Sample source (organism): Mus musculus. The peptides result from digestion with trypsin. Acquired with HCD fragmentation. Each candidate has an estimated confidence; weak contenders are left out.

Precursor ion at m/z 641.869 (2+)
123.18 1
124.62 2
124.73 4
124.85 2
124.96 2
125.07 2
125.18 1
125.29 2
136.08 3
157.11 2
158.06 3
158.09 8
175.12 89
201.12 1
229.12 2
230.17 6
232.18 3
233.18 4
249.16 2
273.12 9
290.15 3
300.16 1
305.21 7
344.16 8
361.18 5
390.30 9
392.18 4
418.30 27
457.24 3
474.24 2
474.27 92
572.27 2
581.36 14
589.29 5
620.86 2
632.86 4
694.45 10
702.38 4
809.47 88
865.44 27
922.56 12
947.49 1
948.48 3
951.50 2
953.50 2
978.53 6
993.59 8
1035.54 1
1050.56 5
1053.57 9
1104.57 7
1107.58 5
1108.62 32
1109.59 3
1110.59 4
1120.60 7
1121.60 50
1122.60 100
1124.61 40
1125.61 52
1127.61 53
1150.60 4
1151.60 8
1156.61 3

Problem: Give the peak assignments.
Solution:
175.12 → y(1) +R
290.15 → y(2) +D
361.18 → y(3) +A
474.27 → y(4) +I
589.29 → y(5) +D
702.38 → y(6) +I
865.44 → y(7) +Y
418.30 → b(1) +(+304.21)-I
581.36 → b(2) +Y
694.45 → b(3) +I
809.47 → b(4) +D
922.56 → b(5) +I
993.59 → b(6) +A
1108.62 → b(7) +D
157.11 → y(1)-H2O
158.09 → y(1)-NH3
273.12 → y(2)-NH3
344.16 → y(3)-NH3
457.24 → y(4)-NH3
572.27 → y(5)-NH3
390.30 → a(1)
632.86 → prec-H2O 2+
201.12 → internal ID-CO
229.12 → internal ID
300.16 → internal DIA
392.18 → internal YID
136.08 → Imm-Y
305.21 → intact tag

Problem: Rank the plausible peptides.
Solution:
- (+304.21)-IYIDIADR - 99%

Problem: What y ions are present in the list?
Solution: y1, y2, y3, y4, y5, y6 and y7.

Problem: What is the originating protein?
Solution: Phosphatidylinositol transfer protein alpha isoform (Pitpna, P53810), residues 140 to 147.

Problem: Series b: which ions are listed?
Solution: b1, b2, b3, b4, b5, b6 and b7.